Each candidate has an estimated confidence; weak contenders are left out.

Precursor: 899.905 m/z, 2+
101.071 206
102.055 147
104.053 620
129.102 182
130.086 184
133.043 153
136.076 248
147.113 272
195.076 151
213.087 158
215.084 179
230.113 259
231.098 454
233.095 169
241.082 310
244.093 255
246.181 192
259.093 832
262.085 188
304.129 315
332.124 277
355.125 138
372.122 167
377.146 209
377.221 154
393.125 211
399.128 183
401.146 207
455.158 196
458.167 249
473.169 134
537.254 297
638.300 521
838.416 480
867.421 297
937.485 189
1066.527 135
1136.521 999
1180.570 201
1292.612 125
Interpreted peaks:
101.071	imm(Q)
102.055	a1
104.053	imm(M)
129.102	y1-H2O
130.086	y1-NH3
133.043	imm(C(cam))
147.113	y1
215.084	int(MT-H2O)
230.113	int(TQ)
231.098	a2
233.095	int(MT)
241.082	b2-H2O
244.093	int(NE)
246.181	y2
259.093	b2
262.085	int(TC[Carbamidomethyl])
372.122	b3-H2O
377.221	y3
393.125	int(TC[Carbamidomethyl]M)
473.169	b4-H2O
537.254	y4
638.300	y5
838.416	y7
937.485	y8
1066.527	y9
1180.570	y10
Proposed sequence: EEMTQNEVSITC[Carbamidomethyl]MVK
Reliability: 0.99
PTMs: carbamidomethylation on C12
Explained intensity: 65%

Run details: Origin (species): Rattus norvegicus. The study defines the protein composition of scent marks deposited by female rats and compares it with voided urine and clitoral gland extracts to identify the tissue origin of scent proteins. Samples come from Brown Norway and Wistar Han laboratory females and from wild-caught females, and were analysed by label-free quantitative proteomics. Sample conditions: method: nanoLC-MS/MS, data-dependent acquisition, label-free. The sample was digested using trypsin.